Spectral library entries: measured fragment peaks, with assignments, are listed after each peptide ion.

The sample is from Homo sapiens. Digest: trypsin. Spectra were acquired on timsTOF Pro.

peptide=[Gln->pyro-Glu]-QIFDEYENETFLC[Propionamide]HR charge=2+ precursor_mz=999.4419
312.183   17 "y2"
313.179   16
486.225   39 "y3"
536.210   14
549.784   14
599.313   26 "y4"
616.272   20 "b5"
617.272   20
634.313   21
682.277   17
687.743   13
746.378   30 "y5"
779.329   36 "b6"
800.362   21
829.229   18
840.861   13
841.372   16
847.429   18 "y6"
864.231   14
887.383   17 "y13(2+)"
931.459   15
932.459   18
939.923   13
954.416   15
989.417   26
989.953   16
990.452   37 "precursor-H2O(2+)"
991.935   52
996.408   13
1051.460   18
1077.518   16
1091.526   26
1110.558   15
1151.435   13 "b9"
1311.535   13
1382.632   31 "y10"
1916.911   22
1995.968   26
1997.865   999
1999.947   37
How sure: confident, 99%

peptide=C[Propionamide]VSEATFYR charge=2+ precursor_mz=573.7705
246.128   153 "a2"
274.126   35 "b2"
321.157   20 "y2-NH3"
361.158   58 "b3"
410.713   24
468.221   22 "y3-NH3"
472.722   35
485.248   26 "y3"
502.199   22
504.238   26
504.265   28
518.269   42
534.305   29
559.301   22
569.281   31 "y4-NH3"
570.280   39
578.302   49
586.300   74 "y4"
587.296   74
608.250   27
632.339   34
657.339   247 "y5"
657.359   23
678.342   40
679.344   85
691.341   71
747.342   95
786.380   188 "y6"
808.394   23
838.425   25
855.398   45 "y7-H2O"
868.441   29
873.409   999 "y7"
873.494   22
913.449   75
924.448   42
972.476   126 "y8"
984.405   23
1026.488   319
1148.575   56
How sure: confident, 99%